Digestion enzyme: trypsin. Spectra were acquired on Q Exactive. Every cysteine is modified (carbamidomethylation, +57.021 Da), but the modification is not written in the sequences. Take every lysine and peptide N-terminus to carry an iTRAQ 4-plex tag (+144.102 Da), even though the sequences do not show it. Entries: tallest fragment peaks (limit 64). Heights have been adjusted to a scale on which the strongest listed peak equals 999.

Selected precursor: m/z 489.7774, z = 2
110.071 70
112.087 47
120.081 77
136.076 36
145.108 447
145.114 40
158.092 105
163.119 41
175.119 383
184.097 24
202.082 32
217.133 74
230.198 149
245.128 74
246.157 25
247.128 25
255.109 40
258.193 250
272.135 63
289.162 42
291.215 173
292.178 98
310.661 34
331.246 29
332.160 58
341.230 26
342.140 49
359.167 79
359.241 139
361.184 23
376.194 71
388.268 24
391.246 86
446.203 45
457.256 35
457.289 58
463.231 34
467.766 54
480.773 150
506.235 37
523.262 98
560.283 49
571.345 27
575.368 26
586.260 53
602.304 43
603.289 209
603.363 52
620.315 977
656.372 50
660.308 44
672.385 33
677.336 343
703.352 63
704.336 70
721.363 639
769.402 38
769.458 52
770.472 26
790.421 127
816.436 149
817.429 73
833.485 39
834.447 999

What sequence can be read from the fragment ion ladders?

A neutral mass of 977.540 Da follows from the precursor at m/z 489.7774 with charge 2+.

y ladder as read from the C-terminus, with water plus a proton (19.018) as the base:
y1 175.119: +156.101 = R
y2 289.162: +114.043 = N
y3 376.194: +87.032 = S
y4 523.262: +147.068 = F
y5 620.315: +97.053 = P
y6 721.363: +101.048 = T
From: last y ion; to: whole peptide (MH+); difference: 257.18 = L/I with the terminal +144.10

Beginning at a proton (1.007), read the b ions from the N-terminus:
b1 258.193: +257.186 = L/I with the terminal +144.10
b2 359.241: +101.048 = T
b4 603.363: +244.122 = maybe F + P, or L/I + M; order not shown
(MH+ - H2O) less the final b ion: 357.17 = a gap, left open

Peptide matched to the spectrum: LTPFSNR, computed mass 977.542 Da. The masses do not tell L from I, so that choice is not read from the ladders.

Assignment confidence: 99%
Annotation: 112.09 (imm R-17), 120.08 (imm F), 145.11 (cleaved tag), 158.09 (y1-17), 175.12 (y1), 202.08 (int. SN), 217.13 (int. PF-28), 230.20 (a1), 245.13 (int. PF), 258.19 (b1), 272.14 (y2-17), 289.16 (y2), 310.66 (y5^2), 331.25 (a2), 332.16 (int. PFS), 341.23 (b2-18), 359.17 (y3-17), 359.24 (b2), 361.18 (y6^2), 376.19 (y3), 446.20 (int. PFSN), 480.77 (prec-18^2), 506.24 (y4-17), 523.26 (y4), 575.37 (a4), 602.30 (y5-18), 603.29 (y5-17), 603.36 (b4), 620.32 (y5), 672.39 (b5-18), 703.35 (y6-18), 704.34 (y6-17), 721.36 (y6)